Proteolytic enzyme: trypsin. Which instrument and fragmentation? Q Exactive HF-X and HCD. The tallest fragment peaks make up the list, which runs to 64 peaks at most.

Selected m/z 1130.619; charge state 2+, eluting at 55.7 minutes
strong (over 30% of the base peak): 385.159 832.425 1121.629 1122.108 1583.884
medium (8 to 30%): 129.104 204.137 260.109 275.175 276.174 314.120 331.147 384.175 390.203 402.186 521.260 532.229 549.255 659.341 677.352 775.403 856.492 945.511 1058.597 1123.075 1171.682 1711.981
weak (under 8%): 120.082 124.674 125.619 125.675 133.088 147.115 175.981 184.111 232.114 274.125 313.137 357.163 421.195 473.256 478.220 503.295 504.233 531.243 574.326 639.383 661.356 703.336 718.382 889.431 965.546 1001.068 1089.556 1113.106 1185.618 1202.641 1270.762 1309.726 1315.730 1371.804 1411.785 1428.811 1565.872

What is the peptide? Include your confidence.
QMAAFKPDTVILLGGGSALDAGK [almost certain]

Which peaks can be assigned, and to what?
147.12 is y1, 204.14 is y2, 275.18 is y3, 390.20 is y4, 574.33 is y6, 661.36 is y7, 718.38 is y8, 775.40 is y9, 832.43 is y10, 945.51 is y11, 473.26 is y11 2+, 1058.60 is y12, 1171.68 is y13, 1270.76 is y14, 1371.80 is y15, 1583.88 is y17, 1711.98 is y18, 856.49 is y18 2+, 965.55 is y20 2+, 1001.07 is y21 2+, 260.11 is b2, 331.15 is b3, 402.19 is b4, 549.26 is b5, 677.35 is b6, 889.43 is b8, 1089.56 is b10, 1202.64 is b11, 1315.73 is b12, 1428.81 is b13, 129.10 is y1-H2O, 1565.87 is y17-H2O, 313.14 is b3-H2O, 314.12 is b3-NH3, 384.18 is b4-H2O, 385.16 is b4-NH3, 531.24 is b5-H2O, 532.23 is b5-NH3, 659.34 is b6-H2O, 1185.62 is b11-NH3, 1411.79 is b13-NH3, 232.11 is a2, 521.26 is a5, 1122.11 is prec-NH3 2+, 274.13 is int. MAA, 276.17 is int. FK, 421.20 is int. MAAF, 639.38 is int. PDTVIL, 120.08 is F immonium

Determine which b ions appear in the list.
b2, b3, b4, b5, b6, b8, b10, b11, b12 and b13.

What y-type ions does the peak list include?
y1, y2, y3, y4, y6, y7, y8, y9, y10, y11, y12, y13, y14, y15, y17, y18, y20 and y21.

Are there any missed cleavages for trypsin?
No.

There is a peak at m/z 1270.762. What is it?
The m/z 1270.762 peak is y14, meaning the last 14 residues (VILLGGGSALDAGK), charge 1+.